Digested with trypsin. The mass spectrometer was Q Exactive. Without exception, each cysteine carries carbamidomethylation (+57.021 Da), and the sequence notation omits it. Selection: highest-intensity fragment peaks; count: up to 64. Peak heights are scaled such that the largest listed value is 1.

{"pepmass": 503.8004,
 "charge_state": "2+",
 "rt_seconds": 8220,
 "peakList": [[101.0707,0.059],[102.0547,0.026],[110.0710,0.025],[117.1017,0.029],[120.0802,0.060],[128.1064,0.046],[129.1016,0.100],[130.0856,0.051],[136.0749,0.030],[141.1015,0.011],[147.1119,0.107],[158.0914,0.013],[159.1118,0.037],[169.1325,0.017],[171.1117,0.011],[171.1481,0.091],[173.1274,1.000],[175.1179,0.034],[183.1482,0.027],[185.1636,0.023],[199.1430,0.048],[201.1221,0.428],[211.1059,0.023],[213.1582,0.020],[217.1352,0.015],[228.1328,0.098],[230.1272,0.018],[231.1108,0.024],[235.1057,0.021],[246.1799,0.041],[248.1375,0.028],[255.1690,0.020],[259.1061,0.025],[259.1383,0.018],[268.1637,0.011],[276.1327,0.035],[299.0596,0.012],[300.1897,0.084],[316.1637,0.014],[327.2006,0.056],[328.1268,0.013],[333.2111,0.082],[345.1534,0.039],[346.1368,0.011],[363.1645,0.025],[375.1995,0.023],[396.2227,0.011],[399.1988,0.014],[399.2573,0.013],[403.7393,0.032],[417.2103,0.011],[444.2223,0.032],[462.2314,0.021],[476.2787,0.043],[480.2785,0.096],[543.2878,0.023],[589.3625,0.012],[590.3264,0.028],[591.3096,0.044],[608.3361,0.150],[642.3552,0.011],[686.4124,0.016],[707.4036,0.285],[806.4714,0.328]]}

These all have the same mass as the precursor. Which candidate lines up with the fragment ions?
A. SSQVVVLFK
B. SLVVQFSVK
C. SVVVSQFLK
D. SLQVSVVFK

B

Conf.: firm, 99%
Peak identities: y1 at 147.1119; y2 at 246.1799; y3 at 333.2111; y4 at 480.2785; y5 at 608.3361; y6 at 707.4036; y7 at 806.4714; y7++ at 403.7393; b2 at 201.1221; b3 at 300.1897; b4 at 399.2573; y1-H2O at 129.1016; y1-NH3 at 130.0856; y5-H2O at 590.3264; y5-NH3 at 591.3096; a2 at 173.1274; VV-CO internal at 171.1481; LV-CO internal at 185.1636; VV internal at 199.1430; LV internal at 213.1582; VQ internal at 228.1328; FS internal at 235.1057; QF-CO internal at 248.1375; QF internal at 276.1327; VVQ internal at 327.2006; QFS-H2O internal at 345.1534; QFS internal at 363.1645; VQF internal at 375.1995; VQFS internal at 462.2314; imm Q at 101.0707; imm F at 120.0802